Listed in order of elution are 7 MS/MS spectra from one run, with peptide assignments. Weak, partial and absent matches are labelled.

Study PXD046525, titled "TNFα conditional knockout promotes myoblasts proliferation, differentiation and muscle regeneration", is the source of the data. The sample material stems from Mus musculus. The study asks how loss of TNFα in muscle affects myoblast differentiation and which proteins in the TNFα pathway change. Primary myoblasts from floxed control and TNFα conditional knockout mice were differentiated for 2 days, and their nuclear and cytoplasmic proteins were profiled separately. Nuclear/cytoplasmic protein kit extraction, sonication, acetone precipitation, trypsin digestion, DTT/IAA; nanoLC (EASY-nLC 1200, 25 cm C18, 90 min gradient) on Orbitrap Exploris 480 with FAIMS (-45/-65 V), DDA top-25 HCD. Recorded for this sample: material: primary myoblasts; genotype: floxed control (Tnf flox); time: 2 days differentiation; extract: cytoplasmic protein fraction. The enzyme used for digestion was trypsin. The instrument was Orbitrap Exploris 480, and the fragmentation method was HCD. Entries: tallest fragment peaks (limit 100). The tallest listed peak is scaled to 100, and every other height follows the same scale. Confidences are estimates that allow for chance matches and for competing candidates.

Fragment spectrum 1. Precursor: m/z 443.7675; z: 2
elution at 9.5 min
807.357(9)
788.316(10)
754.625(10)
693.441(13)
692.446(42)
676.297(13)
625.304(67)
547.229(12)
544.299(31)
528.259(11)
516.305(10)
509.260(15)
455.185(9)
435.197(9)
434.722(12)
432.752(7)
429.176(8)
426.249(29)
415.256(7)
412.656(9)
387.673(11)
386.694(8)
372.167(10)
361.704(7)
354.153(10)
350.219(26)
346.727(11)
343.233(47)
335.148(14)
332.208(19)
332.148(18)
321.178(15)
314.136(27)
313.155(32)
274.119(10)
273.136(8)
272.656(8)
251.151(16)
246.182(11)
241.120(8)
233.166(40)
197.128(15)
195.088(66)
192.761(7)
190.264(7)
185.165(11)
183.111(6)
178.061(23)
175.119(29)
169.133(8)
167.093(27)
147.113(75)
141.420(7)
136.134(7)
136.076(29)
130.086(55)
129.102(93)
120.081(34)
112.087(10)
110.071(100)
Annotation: y1+ at 147.113 | y2+ at 246.182 | y3+ at 343.233 | y6+ at 692.446 | y6++ at 346.727 | y7++ at 415.256 | b2+ at 195.088 | b3+ at 332.148 | b5+ at 544.299 | b5++ at 272.656 | b6++ at 321.178 | y1-H2O+ at 129.102 | y1-NH3+ at 130.086 | b3-H2O+ at 314.136 | b7-H2O++ at 361.704 | a2+ at 167.093 | a5+ at 516.305 | int VP-CO at 169.133 | int VP at 197.128 | int HL at 251.151 | int HLV at 350.219 | imm. H at 110.071
Top hit: GHHLVPVK
Conf.: 98%
PTMs: none
Precursor neutral mass: 885.520 Da

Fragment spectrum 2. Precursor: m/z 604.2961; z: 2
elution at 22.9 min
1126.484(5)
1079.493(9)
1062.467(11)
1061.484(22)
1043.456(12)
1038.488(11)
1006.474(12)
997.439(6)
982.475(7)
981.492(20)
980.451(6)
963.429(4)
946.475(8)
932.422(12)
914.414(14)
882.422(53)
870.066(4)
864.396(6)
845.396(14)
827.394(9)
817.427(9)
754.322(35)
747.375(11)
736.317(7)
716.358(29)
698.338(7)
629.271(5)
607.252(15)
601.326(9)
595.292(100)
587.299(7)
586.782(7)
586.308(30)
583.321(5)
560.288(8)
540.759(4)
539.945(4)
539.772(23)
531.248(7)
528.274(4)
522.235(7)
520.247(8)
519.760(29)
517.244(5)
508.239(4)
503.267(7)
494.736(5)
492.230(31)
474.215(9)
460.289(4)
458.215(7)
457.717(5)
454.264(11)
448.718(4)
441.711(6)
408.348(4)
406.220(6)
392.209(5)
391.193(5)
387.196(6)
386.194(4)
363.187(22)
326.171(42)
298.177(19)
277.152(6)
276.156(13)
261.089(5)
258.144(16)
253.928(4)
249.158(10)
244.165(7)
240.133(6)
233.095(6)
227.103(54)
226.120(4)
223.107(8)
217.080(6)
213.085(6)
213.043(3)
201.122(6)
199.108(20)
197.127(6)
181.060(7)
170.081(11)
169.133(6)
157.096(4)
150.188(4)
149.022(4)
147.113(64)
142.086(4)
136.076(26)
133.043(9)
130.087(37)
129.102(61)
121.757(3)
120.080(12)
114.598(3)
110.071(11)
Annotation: y1+ at 147.113 | y2+ at 276.156 | y4+ at 492.230 | y5+ at 607.252 | y9+ at 1079.493 | b5+ at 601.326 | b6+ at 716.358 | b8+ at 932.422 | b9+ at 1061.484 | b9++ at 531.248 | y1-H2O+ at 129.102 | y1-NH3+ at 130.087 | y2-H2O+ at 258.144 | y4-H2O+ at 474.215 | y9-NH3+ at 1062.467 | b2-NH3+ at 240.133 | b5-H2O+ at 583.321 | b6-H2O+ at 698.338 | b8-H2O+ at 914.414 | b8-H2O++ at 457.717 | b8-NH3++ at 458.215 | b9-H2O+ at 1043.456 | b9-H2O++ at 522.235 | parent-H2O++ at 595.292
Top hit: KQQ(+0.98)KSDSEEK
Conf.: 45%
Next best: KQ(+0.98)QKSDSEEK [35%]
These differ only in where the modification sits.
Precursor neutral mass: 1206.578 Da

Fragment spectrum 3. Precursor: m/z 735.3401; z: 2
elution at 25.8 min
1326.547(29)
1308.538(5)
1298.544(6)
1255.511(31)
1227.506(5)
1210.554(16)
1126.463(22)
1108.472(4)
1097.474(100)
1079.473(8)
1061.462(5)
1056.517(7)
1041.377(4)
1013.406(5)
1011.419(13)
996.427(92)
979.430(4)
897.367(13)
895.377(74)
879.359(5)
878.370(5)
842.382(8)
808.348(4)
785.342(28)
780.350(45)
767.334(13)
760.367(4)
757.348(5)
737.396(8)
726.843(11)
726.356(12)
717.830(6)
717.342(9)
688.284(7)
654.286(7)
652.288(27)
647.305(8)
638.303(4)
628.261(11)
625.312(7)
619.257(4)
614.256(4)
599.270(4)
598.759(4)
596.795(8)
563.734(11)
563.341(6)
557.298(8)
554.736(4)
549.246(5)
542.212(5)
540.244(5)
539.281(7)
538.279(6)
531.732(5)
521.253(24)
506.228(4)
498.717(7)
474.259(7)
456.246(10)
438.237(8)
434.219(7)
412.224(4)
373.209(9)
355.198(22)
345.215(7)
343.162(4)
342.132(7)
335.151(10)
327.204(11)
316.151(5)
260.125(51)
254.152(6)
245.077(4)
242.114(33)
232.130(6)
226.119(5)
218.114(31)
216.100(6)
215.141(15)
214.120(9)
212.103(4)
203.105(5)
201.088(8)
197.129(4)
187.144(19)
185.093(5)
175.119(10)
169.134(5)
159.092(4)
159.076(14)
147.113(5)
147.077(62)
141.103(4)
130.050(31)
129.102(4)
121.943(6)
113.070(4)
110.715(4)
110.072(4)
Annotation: y1+ at 175.119 | y2+ at 335.151 | y3+ at 434.219 | y4+ at 521.253 | y5+ at 652.288 | y6+ at 780.350 | y7+ at 895.377 | y8+ at 996.427 | y8++ at 498.717 | y9+ at 1097.474 | y9++ at 549.246 | y10+ at 1210.554 | b2+ at 159.076 | b3+ at 260.125 | b4+ at 373.209 | b5+ at 474.259 | y9-H2O+ at 1079.473 | y11-H2O++ at 647.305 | b3-H2O+ at 242.114 | b4-H2O+ at 355.198 | b5-H2O+ at 456.246 | b6-H2O+ at 557.298 | a3+ at 232.130 | a4+ at 345.215 | int TT-H2O at 185.093 | int TL-CO at 187.144 | int TL-H2O at 197.129 | int TT at 203.105 | int TL at 215.141
Top hit: TGTLTTN(+0.98)QMSVC(+57.02)R
Conf.: 99%
PTMs: deamidation on N7 and carbamidomethylation on C12
Precursor neutral mass: 1468.666 Da

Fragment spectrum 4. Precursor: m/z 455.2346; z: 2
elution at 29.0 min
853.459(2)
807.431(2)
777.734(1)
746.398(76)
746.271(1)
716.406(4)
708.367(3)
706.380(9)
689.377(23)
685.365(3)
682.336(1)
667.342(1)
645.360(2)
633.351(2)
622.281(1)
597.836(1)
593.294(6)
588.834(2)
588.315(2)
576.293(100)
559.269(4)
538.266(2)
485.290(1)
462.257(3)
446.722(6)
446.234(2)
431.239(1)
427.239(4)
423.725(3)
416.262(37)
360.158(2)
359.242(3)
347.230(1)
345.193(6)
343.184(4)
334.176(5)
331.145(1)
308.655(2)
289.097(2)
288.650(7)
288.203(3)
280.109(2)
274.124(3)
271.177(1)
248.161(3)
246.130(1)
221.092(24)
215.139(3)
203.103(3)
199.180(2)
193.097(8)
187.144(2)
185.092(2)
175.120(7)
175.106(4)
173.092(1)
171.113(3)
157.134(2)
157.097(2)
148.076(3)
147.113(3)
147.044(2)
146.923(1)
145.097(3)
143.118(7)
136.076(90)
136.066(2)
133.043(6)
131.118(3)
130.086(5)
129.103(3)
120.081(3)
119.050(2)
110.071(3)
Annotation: y1+ at 175.120 | y2+ at 288.203 | y3+ at 359.242 | y4+ at 416.262 | y5+ at 576.293 | y5++ at 288.650 | y6+ at 689.377 | y6++ at 345.193 | y7+ at 746.398 | b2+ at 221.092 | b3+ at 334.176 | y2-NH3+ at 271.177 | y5-NH3+ at 559.269 | a2+ at 193.097 | parent-H2O++ at 446.234 | parent-NH3++ at 446.722 | int GI-CO at 143.118 | int GI at 171.113 | int IC(+57.02) at 274.124 | int C(+57.02)GA at 289.097 | int GIC(+57.02) at 331.145 | imm. C(cam) at 133.043 | imm. Y at 136.076
Top hit: YGIC(+57.02)GAIR
Conf.: 99%
PTMs: carbamidomethylation on C4
Precursor neutral mass: 908.455 Da

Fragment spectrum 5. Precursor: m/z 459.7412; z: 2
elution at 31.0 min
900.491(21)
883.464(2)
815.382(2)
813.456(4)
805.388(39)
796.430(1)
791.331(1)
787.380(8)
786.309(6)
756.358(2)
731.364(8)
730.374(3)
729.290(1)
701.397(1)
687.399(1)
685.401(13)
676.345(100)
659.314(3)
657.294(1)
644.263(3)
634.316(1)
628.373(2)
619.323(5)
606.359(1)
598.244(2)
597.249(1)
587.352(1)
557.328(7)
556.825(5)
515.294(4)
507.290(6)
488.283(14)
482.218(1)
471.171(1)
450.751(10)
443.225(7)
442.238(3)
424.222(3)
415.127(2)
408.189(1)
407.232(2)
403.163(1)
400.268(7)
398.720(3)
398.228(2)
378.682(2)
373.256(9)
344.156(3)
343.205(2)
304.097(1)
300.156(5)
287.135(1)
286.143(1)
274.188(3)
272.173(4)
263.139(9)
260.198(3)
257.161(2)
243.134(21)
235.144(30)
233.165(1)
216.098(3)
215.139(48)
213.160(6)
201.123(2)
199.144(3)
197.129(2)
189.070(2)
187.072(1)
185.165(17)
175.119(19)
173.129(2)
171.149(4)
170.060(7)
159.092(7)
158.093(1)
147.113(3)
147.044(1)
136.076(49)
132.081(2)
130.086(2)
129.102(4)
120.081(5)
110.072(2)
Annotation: y1+ at 175.119 | y2+ at 274.188 | y3+ at 373.256 | y4+ at 488.283 | y5+ at 619.323 | y6+ at 676.345 | y7+ at 805.388 | b2+ at 243.134 | b3+ at 300.156 | y1-NH3+ at 158.093 | y2-NH3+ at 257.161 | y6-NH3+ at 659.314 | y7-H2O+ at 787.380 | a2+ at 215.139 | int VV-CO at 171.149 | int EG at 187.072 | int GM at 189.070 | int VV at 199.144 | int GMD at 304.097 | int GMDV at 403.163
Top hit: LEGMDVVR
Conf.: 99%
PTMs: none
Precursor neutral mass: 917.468 Da

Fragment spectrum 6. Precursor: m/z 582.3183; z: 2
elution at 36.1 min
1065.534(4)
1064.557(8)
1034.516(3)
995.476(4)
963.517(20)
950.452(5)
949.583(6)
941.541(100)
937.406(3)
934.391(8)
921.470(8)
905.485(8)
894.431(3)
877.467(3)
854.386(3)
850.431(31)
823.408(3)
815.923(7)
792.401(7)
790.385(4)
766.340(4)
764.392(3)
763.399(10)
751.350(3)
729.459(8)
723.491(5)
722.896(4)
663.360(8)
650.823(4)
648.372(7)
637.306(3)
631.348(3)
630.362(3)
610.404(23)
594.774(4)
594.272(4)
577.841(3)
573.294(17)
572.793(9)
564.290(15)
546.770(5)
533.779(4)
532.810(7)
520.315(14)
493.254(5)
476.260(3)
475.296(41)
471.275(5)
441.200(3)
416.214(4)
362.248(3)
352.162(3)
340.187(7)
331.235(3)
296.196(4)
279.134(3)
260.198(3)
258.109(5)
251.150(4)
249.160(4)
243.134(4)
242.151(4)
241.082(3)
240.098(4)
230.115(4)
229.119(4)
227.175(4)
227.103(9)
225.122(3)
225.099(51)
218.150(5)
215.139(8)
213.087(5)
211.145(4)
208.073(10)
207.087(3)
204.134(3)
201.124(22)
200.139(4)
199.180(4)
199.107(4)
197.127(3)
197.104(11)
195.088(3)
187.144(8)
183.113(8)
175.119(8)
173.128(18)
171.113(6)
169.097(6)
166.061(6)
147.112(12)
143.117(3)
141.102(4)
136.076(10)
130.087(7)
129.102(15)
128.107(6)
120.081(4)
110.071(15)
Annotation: y1+ at 147.112 | y2+ at 260.198 | y4+ at 520.315 | y5+ at 648.372 | y6+ at 763.399 | y7+ at 850.431 | y8+ at 963.517 | y9+ at 1064.557 | b2+ at 201.124 | y1-H2O+ at 129.102 | y1-NH3+ at 130.087 | y5-NH3+ at 631.348 | b2-H2O+ at 183.113 | b3-H2O+ at 296.196 | a2+ at 173.128 | imm. Y at 136.076
Top hit: VTLSN(+0.98)QPYIK
Conf.: 99%
PTMs: deamidation on N5
Precursor neutral mass: 1162.622 Da

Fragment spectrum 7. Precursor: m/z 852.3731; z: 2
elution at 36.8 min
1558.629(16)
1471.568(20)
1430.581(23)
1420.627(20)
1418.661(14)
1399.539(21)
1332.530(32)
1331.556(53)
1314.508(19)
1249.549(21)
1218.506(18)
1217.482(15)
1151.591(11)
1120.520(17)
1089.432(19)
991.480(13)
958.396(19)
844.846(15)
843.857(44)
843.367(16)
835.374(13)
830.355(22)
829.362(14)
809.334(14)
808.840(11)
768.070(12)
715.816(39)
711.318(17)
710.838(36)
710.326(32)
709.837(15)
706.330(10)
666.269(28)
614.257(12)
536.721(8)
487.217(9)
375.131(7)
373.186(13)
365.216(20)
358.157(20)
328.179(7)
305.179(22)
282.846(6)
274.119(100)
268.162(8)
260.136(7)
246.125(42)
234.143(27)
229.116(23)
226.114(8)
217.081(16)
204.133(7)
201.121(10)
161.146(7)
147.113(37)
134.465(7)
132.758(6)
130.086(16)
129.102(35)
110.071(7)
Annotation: y1+ at 147.113 | y2+ at 234.143 | y3+ at 305.179 | y8+ at 829.362 | y9+ at 958.396 | y10+ at 1089.432 | y11+ at 1217.482 | y12+ at 1331.556 | y12++ at 666.269 | y13+ at 1430.581 | y13++ at 715.816 | y14++ at 808.840 | b2+ at 274.119 | b3+ at 373.186 | b4+ at 487.217 | b12+ at 1399.539 | y1-H2O+ at 129.102 | y1-NH3+ at 130.086 | y10-NH3++ at 536.721 | y12-NH3+ at 1314.508 | a2+ at 246.125 | parent-H2O++ at 843.367 | parent-NH3++ at 843.857 | int ES at 217.081 | y14++ M+1 at 809.334
Top hit: SWVNQMESQTGEASK with a sodium ion in place of a proton (+21.982 Da) (unlocalised)
Conf.: 90%
Precursor neutral mass: 1702.732 Da